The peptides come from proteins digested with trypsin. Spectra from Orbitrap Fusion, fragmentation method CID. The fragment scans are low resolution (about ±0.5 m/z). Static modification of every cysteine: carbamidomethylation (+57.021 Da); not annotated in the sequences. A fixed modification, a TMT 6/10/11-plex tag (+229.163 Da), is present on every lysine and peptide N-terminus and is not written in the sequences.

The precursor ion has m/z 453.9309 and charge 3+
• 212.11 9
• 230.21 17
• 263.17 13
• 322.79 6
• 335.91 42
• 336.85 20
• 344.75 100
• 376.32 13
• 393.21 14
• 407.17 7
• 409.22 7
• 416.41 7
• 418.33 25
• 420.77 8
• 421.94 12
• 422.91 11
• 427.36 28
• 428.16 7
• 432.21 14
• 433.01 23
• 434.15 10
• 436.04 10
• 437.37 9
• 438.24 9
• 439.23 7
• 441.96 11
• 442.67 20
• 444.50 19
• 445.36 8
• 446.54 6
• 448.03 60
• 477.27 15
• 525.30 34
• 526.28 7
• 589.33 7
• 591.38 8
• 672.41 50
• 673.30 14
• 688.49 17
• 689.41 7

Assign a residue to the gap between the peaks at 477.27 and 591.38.
Gap: 114.11 | Match: asparagine (N) | Residue mass: 114.04

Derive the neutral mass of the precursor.
1358.771 Da. Working: subtract the proton mass 1.00728 from the m/z, then multiply by 3.

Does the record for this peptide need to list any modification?
No, nothing to report.

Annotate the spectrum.
y4(2+) 344.75
p-H2O(3+) 448.03
b4 672.41
y4-H2O(2+) 335.91
b3 525.30
y5(2+) 418.33
y4 688.49
y2 477.27
b4+i 673.30
b3(2+) 263.17
y1 376.32
y3 591.38
y4+i 689.41
b3+i 526.28

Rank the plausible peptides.
TGHFPNTK
Conf.: confident

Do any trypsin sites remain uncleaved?
There are none.

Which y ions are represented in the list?
y1, y2, y3, y4 and y5.

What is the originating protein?
Transmembrane protein 223 (TMEM223, A0PJW6), residues 183 to 190.